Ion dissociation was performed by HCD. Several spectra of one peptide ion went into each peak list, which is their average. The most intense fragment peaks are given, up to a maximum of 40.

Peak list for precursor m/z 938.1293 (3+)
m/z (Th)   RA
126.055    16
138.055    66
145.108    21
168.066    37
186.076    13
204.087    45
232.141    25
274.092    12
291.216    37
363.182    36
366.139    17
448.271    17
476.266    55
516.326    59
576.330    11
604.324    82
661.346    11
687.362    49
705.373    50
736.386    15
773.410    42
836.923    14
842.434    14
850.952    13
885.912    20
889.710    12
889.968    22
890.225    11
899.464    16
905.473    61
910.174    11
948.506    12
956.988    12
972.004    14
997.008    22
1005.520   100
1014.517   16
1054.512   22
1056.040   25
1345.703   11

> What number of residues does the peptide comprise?
21 residues long.

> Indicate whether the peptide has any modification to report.
Yes: an iTRAQ 4-plex tag on the N-terminus, an iTRAQ 4-plex tag on K15, phosphorylation on S16, carbamidomethylation on C18 and an iTRAQ 4-plex tag on K21.

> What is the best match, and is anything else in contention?
(+144.10)-SMLQTPPDQNLSGSK(+144.10)S(+79.97)PC(+57.02)PQK(+144.10)
Match confidence: 90%

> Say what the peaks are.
{"y(1)": 291.216, "y(3)": 516.326, "y(5)": 773.410, "y(16)^2": 1054.512, "b(1)": 232.141, "b(2)": 363.182, "b(3)": 476.266, "b(4)": 604.324, "b(5)": 705.373, "y(6)-H3PO4": 842.434, "y(10)-H3PO4": 1345.703, "y(13)-H3PO4^2": 850.952, "y(15)-H3PO4^2": 956.988, "y(16)-H3PO4^2": 1005.520, "y(17)-H3PO4^2": 1056.040, "b(5)-H2O": 687.362, "a(3)": 448.271, "a(4)": 576.330, "precursor-H3PO4^3": 905.473, "tag ion": 145.108}

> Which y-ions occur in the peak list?
y1, y3, y5 and y16.

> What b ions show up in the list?
b1, b2, b3, b4 and b5.

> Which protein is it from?
Serine/arginine repetitive matrix protein 2 (Srrm2, Q8BTI8), residues 969 to 989.

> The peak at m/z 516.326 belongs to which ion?
m/z 516.326 represents y(3), namely the last 3 residues (PQK), charge 1+.